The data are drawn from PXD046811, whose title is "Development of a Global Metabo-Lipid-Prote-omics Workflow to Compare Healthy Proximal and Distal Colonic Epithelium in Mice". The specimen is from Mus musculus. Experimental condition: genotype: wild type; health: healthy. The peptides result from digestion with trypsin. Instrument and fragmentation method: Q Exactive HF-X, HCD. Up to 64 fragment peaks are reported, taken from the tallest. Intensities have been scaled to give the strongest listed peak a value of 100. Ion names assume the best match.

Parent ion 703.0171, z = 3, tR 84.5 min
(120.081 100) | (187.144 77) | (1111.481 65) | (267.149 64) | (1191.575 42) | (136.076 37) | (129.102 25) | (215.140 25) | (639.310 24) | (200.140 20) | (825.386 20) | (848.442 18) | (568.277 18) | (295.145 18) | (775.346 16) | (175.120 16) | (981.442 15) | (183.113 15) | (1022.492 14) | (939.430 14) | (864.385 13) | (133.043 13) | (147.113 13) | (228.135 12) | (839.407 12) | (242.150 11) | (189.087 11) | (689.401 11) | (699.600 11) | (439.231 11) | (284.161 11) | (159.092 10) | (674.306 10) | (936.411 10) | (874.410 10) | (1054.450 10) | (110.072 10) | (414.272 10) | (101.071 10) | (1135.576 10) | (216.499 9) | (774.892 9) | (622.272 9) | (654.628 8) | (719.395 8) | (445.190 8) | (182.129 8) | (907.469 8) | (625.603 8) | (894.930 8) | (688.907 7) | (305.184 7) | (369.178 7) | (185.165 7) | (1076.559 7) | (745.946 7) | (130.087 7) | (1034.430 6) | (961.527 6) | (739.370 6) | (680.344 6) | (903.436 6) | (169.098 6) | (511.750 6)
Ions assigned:
m/z 101.071: immonium Q
m/z 120.081: immonium F
m/z 175.120: y1
m/z 189.087: b2
m/z 284.161: b3-H2O
m/z 511.750: y8++
m/z 680.344: y5
m/z 739.370: y12++
m/z 774.892: y13++
m/z 839.407: y14++
m/z 894.930: y15-NH3++
m/z 903.436: y15++
m/z 907.469: y7
m/z 1022.492: y8
m/z 1135.576: y9
Candidates, best first:
  STLQEANDILN(+0.98)NLKDFDR [95%]
Modifications: deamidation on N11; Theoretical neutral mass: 2106.0229 Da; Mass error: +3.1 ppm; Explained intensity: 22%; Backbone bonds with an ion: 10 of 17; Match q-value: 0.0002; From protein: Laminin subunit gamma-1 (Lamc1, P02468); Residues: 1356-1373; Taxon: Mus musculus; Observed mass: 2106.029 Da; Order not shown by the fragments: S1-T2, N7-I9, N12-L13, K14-D17